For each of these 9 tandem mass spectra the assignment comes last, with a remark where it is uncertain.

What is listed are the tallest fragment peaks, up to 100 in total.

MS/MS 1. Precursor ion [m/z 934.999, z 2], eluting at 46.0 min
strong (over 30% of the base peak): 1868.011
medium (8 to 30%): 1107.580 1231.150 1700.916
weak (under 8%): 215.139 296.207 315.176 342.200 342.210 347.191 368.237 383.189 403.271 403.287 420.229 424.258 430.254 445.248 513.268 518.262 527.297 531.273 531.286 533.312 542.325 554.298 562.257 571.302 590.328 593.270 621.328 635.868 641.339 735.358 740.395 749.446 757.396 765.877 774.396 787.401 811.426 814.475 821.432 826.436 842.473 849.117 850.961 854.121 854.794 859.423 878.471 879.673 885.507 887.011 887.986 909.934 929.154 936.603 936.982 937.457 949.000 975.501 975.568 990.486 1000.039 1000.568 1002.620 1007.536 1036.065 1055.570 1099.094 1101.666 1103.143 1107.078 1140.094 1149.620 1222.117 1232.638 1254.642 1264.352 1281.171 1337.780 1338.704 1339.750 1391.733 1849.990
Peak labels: none made
Interpretation: not identified
Neutral mass: 1867.983 Da

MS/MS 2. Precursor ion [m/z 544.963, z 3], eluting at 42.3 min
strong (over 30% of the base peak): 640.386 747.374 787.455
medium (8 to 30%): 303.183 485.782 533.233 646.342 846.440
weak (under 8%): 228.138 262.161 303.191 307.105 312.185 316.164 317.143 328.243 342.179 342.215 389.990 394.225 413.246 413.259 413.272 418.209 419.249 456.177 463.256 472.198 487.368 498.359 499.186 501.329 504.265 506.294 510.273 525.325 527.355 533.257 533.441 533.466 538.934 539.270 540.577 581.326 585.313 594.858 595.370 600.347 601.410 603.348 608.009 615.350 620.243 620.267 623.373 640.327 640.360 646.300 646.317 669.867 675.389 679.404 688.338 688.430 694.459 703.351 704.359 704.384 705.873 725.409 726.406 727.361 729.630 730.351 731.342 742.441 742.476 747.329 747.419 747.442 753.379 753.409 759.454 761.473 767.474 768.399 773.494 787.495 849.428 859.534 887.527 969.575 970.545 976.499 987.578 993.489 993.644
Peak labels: 228.138 is IN internal; 303.183 is y2; 312.185 is b6-NH3 2+; 342.215 is b3; 394.225 is b7 2+; 413.246 is b4; 418.209 is y3; 485.782 is b9-NH3 2+; 533.233 is y4; 640.386 is b6; 646.317 is y5; 646.342 is y11 2+; 730.351 is y6-NH3; 747.374 is y6; 759.454 is a7; 787.455 is b7; 846.440 is y7; 969.575 is b9-H2O; 970.545 is b9-NH3; 976.499 is y8-NH3; 987.578 is b9; 993.489 is y8
Interpretation: K[+57.0215]GVAINFVTLDDQR (uncertain, 50%) / [+57.0215]-KGVAINFVTLDDQR (outside chance, 15%) / none of these (outside chance, 35%)
Positional isomers that this scan does not fully resolve.
Neutral mass: 1631.867 Da

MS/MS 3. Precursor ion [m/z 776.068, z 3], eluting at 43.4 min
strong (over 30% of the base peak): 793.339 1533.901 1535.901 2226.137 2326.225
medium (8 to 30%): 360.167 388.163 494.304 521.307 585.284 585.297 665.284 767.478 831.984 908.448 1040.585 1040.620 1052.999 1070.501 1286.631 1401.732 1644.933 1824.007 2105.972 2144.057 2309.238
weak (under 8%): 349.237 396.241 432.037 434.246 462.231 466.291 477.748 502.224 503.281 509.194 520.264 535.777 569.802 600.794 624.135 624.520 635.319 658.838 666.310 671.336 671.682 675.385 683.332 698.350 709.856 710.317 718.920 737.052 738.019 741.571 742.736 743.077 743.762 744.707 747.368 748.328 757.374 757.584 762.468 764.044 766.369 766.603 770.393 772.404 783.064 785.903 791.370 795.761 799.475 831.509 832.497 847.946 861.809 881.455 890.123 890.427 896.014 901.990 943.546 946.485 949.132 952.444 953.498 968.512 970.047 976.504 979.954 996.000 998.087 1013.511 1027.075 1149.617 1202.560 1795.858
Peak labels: 360.167 is a3; 388.163 is b3; 494.304 is PPTVV internal; 665.284 is b5; 718.920 is y14 2+; 770.393 is precursor-NH3 3+; 793.339 is b6; 943.546 is y9; 970.047 is y18 2+; 1040.585 is y10; 1070.501 is b9-H2O; 1286.631 is b11; 1533.901 is y15; 1644.933 is y16-NH3; 2326.225 is precursor
Interpretation: [+57.0215]-C[+57.0215]GINYQPPTVVPGGDLAKVQR (outside chance, 35%) / none of these (favoured, 65%)
Neutral mass: 2325.182 Da

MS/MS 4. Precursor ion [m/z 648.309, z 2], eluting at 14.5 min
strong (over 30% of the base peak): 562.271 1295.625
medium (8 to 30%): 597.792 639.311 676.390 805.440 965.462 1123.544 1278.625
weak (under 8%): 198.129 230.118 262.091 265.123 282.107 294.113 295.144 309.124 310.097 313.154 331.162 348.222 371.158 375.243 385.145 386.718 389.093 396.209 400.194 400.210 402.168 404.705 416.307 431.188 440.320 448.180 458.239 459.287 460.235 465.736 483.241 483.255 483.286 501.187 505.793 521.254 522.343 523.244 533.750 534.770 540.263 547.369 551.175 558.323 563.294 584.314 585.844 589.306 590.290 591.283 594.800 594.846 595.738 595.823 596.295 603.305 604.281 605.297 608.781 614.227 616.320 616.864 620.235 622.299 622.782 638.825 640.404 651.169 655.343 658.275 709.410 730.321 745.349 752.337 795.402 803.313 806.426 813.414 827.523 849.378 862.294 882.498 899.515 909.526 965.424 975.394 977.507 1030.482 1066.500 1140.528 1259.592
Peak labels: 230.118 is b3; 313.154 is b4-H2O; 331.162 is b4; 416.307 is y3; 483.241 is y7 2+; 533.750 is y8 2+; 562.271 is y9 2+; 597.792 is y10 2+; 620.235 is b6; 639.311 is precursor-H2O 2+; 676.390 is y5; 805.440 is y6; 862.294 is b8-H2O; 965.462 is y7; 975.394 is b9-H2O; 1066.500 is y8; 1123.544 is y9; 1295.625 is precursor
Interpretation: TAGTC[+57.0215]EEMIKR (uncertain, 50%) / TAGTC[+57.0215]EEMLKR (uncertain, 50%)
I/L variants: identical fragment masses.
Neutral mass: 1294.603 Da

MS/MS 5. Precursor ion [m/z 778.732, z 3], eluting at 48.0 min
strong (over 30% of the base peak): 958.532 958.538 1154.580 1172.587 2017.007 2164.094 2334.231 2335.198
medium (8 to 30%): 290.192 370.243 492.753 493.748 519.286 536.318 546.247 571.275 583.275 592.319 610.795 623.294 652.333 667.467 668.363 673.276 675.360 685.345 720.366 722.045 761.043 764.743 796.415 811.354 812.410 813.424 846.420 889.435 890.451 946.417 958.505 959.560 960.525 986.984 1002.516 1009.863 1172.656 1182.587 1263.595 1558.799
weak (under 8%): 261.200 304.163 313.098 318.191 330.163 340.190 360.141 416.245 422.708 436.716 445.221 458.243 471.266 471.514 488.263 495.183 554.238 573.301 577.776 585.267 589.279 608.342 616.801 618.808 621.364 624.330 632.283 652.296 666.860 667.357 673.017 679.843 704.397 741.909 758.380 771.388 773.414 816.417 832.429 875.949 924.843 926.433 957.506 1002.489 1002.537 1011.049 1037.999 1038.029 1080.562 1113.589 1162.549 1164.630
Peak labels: 290.192 is a2; 318.191 is b2; 445.221 is b7 2+; 492.753 is b8-H2O 2+; 536.318 is y9 2+; 571.275 is PDTEK internal; 623.294 is b10-H2O 2+; 632.283 is b10 2+; 666.860 is y11 2+; 667.357 is y11 2+ iso1; 673.017 is y17 3+; 679.843 is b11-H2O 2+; 685.345 is b5-H2O; 816.417 is y14 2+; 875.949 is y15-H2O 2+; 889.435 is b7; 958.505 is y16 2+; 958.532 is y8; 1002.516 is b8; 1037.999 is b17 2+; 1162.549 is b9; 1172.656 is y10; 1263.595 is b10; 2017.007 is y17; 2164.094 is y18
Interpretation: [+57.0215]-LFTFHADIC[+57.0215]TLPDTEKQIK (favoured, 65%) / LFTFH[+57.0215]ADIC[+57.0215]TLPDTEKQIK (outside chance, 15%) / none of these (outside chance, 20%)
Positional isomers that this scan does not fully resolve.
Neutral mass: 2333.174 Da

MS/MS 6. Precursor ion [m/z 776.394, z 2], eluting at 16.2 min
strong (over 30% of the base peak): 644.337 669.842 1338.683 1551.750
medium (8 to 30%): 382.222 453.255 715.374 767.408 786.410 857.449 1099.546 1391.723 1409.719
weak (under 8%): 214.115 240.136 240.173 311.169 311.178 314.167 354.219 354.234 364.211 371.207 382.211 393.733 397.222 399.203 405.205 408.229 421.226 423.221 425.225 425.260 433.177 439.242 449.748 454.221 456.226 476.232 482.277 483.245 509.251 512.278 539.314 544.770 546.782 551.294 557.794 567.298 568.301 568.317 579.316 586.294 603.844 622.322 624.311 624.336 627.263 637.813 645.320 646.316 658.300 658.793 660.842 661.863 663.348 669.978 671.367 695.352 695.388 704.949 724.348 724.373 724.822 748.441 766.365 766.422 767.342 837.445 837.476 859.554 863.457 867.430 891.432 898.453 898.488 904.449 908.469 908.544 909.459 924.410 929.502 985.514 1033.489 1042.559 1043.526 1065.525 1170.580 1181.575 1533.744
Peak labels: 214.115 is b3; 240.136 is AAP internal; 311.169 is b4; 311.178 is AAPA internal; 354.219 is a5; 382.211 is b5; 405.205 is y3; 453.255 is b6; 456.226 is y10-NH3 2+; 476.232 is y4; 567.298 is b8; 624.311 is b9; 644.337 is y6; 660.842 is y16-H2O 2+; 669.842 is y16 2+; 695.352 is b10; 715.374 is y7; 767.408 is precursor-H2O 2+; 786.410 is y8; 837.445 is b12; 857.449 is y9; 908.469 is b13; 985.514 is y11; 1099.546 is y13; 1170.580 is y14; 1338.683 is y16; 1391.723 is y17-H2O; 1409.719 is y17
Interpretation: AAAPAAGGGAAAAPAAEEK (secure, 99%)
Intensity explained: 59%; Bonds covered: 13 of 18; Neutral mass: 1550.773 Da

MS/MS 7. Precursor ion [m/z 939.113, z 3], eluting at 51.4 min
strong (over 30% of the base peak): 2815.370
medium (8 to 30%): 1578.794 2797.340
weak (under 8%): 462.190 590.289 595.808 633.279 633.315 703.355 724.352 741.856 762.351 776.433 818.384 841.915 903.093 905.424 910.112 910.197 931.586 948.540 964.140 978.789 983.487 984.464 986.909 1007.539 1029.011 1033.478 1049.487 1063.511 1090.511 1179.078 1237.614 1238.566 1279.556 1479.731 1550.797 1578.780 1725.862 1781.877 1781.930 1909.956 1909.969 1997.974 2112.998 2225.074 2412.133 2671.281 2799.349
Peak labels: 462.190 is b5; 633.315 is y5; 703.355 is b7; 818.384 is y8; 905.424 is y9; 910.112 is y25 3+; 983.487 is y18 2+; 1033.478 is y10; 1063.511 is b20 2+; 1090.511 is y11; 1479.731 is b13; 1550.797 is a14; 1578.780 is b14; 1725.862 is b15; 1997.974 is b18; 2112.998 is y19; 2412.133 is b23; 2671.281 is y24
Interpretation: SGPYGQIFRPDNFVFGQSGAGNN[+0.9840]WAK (uncertain, 45%) / SGPYGQIFRPDNFVFGQSGAGN[+0.9840]NWAK (uncertain, 40%) / none of these (outside chance, 15%)
Positional isomers that this scan does not fully resolve.
Neutral mass: 2814.317 Da

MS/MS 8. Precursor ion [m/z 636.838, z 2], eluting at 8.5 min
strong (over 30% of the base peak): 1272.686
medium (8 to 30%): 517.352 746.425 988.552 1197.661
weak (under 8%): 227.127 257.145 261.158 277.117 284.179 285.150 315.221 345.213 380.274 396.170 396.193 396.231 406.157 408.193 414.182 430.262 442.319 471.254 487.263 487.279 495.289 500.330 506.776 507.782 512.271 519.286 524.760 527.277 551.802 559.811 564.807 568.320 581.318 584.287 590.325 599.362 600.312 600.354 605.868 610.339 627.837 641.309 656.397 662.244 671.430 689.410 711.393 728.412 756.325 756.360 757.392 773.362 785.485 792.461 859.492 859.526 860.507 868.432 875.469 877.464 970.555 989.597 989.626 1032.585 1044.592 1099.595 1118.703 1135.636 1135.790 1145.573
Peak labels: 257.145 is a2; 261.158 is y2; 396.170 is b3-H2O; 414.182 is b3; 430.262 is y8 2+; 500.330 is y4-NH3; 506.776 is b9 2+; 517.352 is y4; 559.811 is y10-NH3 2+; 568.320 is y10 2+; 584.287 is b5; 627.837 is precursor-H2O 2+; 641.309 is b6; 689.410 is y6; 728.412 is y7-H2O; 746.425 is y7; 756.325 is b7; 859.492 is y8; 970.555 is y9-H2O; 988.552 is y9; 1135.636 is y10; 1272.686 is precursor
Interpretation: HFEIGGDKKGK[+57.0215] (outside chance, 25%) / HFEIGGDK[+57.0215]KGK (outside chance, 20%) / HFEIGGDKK[+57.0215]GK (outside chance, 20%) / none of these (outside chance, 35%)
Positional isomers that this scan does not fully resolve.
Neutral mass: 1271.661 Da

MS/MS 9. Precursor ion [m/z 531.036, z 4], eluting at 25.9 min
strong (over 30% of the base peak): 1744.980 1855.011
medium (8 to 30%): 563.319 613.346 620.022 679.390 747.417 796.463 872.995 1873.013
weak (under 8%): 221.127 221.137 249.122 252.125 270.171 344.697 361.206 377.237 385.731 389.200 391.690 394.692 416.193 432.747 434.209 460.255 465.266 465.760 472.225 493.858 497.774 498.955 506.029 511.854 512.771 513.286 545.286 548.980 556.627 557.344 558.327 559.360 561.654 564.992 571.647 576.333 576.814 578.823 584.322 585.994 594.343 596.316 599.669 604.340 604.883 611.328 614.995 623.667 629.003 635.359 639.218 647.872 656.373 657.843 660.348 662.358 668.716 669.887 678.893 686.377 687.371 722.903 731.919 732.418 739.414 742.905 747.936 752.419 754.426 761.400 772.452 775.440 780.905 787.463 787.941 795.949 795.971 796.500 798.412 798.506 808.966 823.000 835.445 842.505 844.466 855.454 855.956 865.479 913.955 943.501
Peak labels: 221.127 is a2; 249.122 is b2; 389.200 is GPPH internal; 416.193 is b4-H2O; 434.209 is b4; 513.286 is QVER internal; 559.360 is y4; 563.319 is y14 3+; 656.373 is y5-H2O; 669.887 is y11-H2O 2+; 678.893 is y11 2+; 679.390 is y11 2+ iso1; 747.417 is y12 2+; 795.949 is y13 2+; 835.445 is y14-H2O 2+; 844.466 is y14 2+; 872.995 is y15 2+; 1744.980 is y15; 1855.011 is y16-H2O; 1873.013 is y16
Interpretation: TFQGPPHGIQVERDK[+57.0215]LNK (outside chance, 30%) / none of these (favoured, 70%)
Neutral mass: 2120.115 Da

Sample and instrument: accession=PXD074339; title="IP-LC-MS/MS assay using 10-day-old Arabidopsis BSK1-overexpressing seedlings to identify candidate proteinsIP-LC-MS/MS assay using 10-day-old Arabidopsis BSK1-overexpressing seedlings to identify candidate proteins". Organism: Arabidopsis thaliana. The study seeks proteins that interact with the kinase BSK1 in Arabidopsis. Sample details: material: seedlings; time: 10 days; extract: anti-GFP immunoprecipitation. Proteolysis was carried out with trypsin. These are CID spectra acquired on timsTOF Pro.